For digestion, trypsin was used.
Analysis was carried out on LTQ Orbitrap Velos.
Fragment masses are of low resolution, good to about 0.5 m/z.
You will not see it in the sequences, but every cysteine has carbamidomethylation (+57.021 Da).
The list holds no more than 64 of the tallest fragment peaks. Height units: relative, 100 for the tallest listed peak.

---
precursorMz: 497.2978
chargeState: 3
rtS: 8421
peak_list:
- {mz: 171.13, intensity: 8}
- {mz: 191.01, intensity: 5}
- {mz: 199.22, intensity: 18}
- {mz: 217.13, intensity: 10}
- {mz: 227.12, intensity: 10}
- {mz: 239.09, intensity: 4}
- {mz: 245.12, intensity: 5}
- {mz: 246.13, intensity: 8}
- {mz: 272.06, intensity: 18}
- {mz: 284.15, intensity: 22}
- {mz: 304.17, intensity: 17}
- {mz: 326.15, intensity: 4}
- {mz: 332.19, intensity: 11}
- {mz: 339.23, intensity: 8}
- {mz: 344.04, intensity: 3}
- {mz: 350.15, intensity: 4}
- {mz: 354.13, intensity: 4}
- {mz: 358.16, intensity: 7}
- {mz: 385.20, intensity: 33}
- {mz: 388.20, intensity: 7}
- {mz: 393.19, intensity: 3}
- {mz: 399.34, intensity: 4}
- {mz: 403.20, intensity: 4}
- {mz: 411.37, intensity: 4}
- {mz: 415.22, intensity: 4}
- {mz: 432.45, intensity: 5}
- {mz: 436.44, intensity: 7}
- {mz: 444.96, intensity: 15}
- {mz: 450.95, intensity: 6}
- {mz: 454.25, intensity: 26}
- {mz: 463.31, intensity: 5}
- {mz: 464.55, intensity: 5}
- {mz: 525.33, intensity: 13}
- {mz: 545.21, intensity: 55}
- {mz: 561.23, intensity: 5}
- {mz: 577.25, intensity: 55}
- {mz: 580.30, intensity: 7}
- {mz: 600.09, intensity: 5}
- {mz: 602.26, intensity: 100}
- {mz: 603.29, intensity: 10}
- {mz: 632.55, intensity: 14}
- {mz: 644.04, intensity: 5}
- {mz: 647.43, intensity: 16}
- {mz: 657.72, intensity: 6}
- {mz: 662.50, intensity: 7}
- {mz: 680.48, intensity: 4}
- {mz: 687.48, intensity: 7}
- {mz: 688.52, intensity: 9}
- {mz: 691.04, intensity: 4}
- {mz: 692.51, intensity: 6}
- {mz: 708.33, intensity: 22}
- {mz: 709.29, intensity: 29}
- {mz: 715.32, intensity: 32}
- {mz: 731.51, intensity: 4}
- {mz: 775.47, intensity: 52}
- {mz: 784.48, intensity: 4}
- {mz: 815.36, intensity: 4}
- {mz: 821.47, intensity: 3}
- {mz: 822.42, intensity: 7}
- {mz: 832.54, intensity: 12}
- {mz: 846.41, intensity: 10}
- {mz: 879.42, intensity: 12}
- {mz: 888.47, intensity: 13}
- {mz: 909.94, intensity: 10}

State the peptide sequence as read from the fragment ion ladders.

At charge 3+, a precursor m/z of 497.2978 gives a neutral mass of 1488.872 Da.

Series: y; read from: C-terminus; start: water plus a proton (19.018):
y2 272.06: +253.04 = a gap that fits P + R (order open)
y3 385.20: +113.14 = L/I
y4 545.21: +160.01 = C(+57.02)
y5 602.26: +57.05 = G
y6 715.32: +113.06 = L/I
Subtracting the last y ion from MH+: 774.56 = a stretch that the mass alone does not identify

Beginning at a proton (1.007), read the b ions from the N-terminus:
b2 227.12: +226.11 = a gap that fits E + P, or L/I + L/I (order open)
b3 326.15: +99.03 = V
b4 463.31: +137.16 = H
b6 647.43: +184.12 = a gap that fits A + L/I, or P + S (order open)
b7 775.47: +128.04 = K/Q
b8 888.47: +113.00 = L/I

These singly charged ions give only part of the sequence: <226.11>VH<184.12>(K/Q)LGCL<253.04>. Each L may be isoleucine.

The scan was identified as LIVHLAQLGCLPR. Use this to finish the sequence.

LI weighs 226.168, for the gap of 226.11.
LA weighs 184.121, for the gap of 184.12.
PR weighs 253.154, for the gap of 253.04.
The whole peptide comes to 1488.860 Da, against 1488.872 measured.

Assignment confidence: high
Annotation: y5+ at 602.26 | y4+ at 545.21 | b7+ at 775.47 | y3+ at 385.20 | y6+ at 715.32 | y2+ at 272.06 | a2+ at 199.22 | b6+ at 647.43 | b8++ at 444.96 | y11++ at 632.55 | b8+ at 888.47 | b2+ at 227.12 | y5+ isotope at 603.29 | b7++ at 388.20 | y6++ at 358.16 | b4+ at 463.31 | b3+ at 326.15